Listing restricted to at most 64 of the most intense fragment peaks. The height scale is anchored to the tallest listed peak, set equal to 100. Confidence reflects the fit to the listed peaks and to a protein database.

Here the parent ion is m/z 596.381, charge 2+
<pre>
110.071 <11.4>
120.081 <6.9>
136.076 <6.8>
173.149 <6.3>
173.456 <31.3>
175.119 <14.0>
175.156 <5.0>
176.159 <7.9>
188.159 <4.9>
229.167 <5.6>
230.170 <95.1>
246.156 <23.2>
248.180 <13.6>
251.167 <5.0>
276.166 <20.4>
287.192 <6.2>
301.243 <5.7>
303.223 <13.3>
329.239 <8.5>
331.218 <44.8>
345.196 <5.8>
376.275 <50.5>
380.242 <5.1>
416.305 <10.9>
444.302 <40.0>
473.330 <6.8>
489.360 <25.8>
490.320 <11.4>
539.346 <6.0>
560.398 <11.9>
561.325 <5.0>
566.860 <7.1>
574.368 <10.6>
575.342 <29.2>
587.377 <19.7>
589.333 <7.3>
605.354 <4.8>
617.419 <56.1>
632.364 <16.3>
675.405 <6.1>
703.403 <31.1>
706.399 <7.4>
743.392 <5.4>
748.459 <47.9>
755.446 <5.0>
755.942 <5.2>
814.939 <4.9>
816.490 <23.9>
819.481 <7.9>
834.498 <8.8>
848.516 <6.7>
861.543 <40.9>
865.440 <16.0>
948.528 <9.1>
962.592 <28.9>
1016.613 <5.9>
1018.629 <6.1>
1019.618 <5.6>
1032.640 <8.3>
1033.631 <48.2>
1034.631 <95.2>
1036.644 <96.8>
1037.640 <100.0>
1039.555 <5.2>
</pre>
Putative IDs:
1) [TMT6plex]-TLMGALK[TMT6plex]	99%
Molecular formula: C48[13C]8H100N10[15N]2O13S; Monoisotopic mass: 1190.7463 Da; Bonds covered: 6 of 6; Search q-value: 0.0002; Protein: Dynein axonemal heavy chain 3 (DNAH3, Q8TD57); Residues: 1414-1420; Species: Homo sapiens; Measured neutral mass: 1190.747 Da
Interpreted peaks: 230.170 is whole tag, 617.419 is y4+, 376.275 is y1+, 748.459 is y5+, 331.218 is b1+, 861.543 is y6+, 444.302 is b2+, 703.403 is b5+, 575.342 is b3+, 489.360 is y2+, 816.490 is b6+, 587.377 is parent-H2O++, 632.364 is b4+, 303.223 is a1+, 560.398 is y3+, 416.305 is a2+, 675.405 is a5+
Likely co-fragmented peptide: [TMT6plex]-VFETLEAR, 2+, precursor 597.34. Ions: 175.119 is y1+, 246.156 is y2+, 589.333 is y5+, 706.399 is b4+, 819.481 is b5+, 865.440 is y7+, 948.528 is b6+

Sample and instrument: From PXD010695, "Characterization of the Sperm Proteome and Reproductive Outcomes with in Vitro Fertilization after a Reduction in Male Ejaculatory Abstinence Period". Sample source (organism): Homo sapiens. The sample: material: sperm from semen; clinical group: normal. Proteolysis: trypsin. For these measurements the instrument was Orbitrap Fusion and fragmentation was done by HCD.